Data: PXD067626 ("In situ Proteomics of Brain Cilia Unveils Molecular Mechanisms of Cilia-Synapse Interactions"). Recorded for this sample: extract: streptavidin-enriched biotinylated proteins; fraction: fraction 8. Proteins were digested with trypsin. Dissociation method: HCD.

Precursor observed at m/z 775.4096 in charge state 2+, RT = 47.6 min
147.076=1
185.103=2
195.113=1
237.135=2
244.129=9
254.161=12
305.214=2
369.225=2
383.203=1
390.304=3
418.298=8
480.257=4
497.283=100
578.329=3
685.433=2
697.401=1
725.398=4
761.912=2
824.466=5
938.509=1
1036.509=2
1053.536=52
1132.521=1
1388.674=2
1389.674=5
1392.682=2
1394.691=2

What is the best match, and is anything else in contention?
(+304.21)-IC(+57.02)FVNDPRPQ
Conf.: 99%
Competing matches: none found

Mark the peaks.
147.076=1 y1
185.103=2 ?
195.113=1 ?
237.135=2 ?
244.129=9 y2
254.161=12 int PR
305.214=2 tag ion
369.225=2 ?
383.203=1 y3-NH3
390.304=3 a1
418.298=8 b1
480.257=4 y4-NH3
497.283=100 y4
578.329=3 b2
685.433=2 ?
697.401=1 a3
725.398=4 b3
761.912=2 ?
824.466=5 b4
938.509=1 b5
1036.509=2 b6-NH3
1053.536=52 b6
1132.521=1 y9
1388.674=2 ?
1389.674=5 ?
1392.682=2 ?
1394.691=2 ?